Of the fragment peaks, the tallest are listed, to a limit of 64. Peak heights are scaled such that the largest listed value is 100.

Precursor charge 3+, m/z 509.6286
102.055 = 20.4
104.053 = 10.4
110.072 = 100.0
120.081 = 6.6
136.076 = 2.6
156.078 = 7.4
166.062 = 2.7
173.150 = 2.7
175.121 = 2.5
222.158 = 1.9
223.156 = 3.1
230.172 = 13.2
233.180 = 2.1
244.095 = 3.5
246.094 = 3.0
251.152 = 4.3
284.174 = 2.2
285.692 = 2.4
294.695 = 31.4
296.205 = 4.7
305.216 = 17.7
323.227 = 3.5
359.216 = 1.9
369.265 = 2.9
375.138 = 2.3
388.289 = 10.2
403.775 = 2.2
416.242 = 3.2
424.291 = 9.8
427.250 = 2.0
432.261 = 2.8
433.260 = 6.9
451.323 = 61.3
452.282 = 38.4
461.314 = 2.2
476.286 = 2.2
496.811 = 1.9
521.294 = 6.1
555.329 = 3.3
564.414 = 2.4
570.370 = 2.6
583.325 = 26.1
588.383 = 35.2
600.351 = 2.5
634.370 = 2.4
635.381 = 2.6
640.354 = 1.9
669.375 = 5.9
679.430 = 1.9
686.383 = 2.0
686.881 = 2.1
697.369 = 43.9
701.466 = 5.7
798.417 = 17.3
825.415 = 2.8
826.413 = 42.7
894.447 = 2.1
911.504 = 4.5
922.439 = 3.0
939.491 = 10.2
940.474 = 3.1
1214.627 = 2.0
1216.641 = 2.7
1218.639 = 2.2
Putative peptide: (tmtpro)-FMNELHK(tmtpro) - 0.99
Formula: C57[13C]14H113N13[15N]4O17S
Bonds covered: 6 of 6
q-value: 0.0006
Species: Mus musculus
Residues the ladder does not order: none
Fragment ions: 102.055 -> imm(E), 104.053 -> imm(M), 110.072 -> imm(H), 120.081 -> imm(F), 223.156 -> int. LH-CO, 244.095 -> int. NE, 246.094 -> int. MN, 251.152 -> int. LH, 294.695 -> y2(2+), 305.216 -> cleaved tag, 424.291 -> a1, 451.323 -> y1, 452.282 -> b1, 555.329 -> a2, 570.370 -> y2-H2O, 583.325 -> b2, 588.383 -> y2, 669.375 -> a3, 697.369 -> b3, 701.466 -> y3, 798.417 -> a4, 826.413 -> b4, 911.504 -> a5, 939.491 -> b5

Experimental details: The biological material was derived from Mus musculus. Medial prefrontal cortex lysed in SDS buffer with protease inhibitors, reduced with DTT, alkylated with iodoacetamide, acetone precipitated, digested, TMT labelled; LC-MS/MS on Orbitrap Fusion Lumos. Experimental condition: material: medial prefrontal cortex. The proteins underwent trypsin digestion. Instrument used: Orbitrap Fusion Lumos.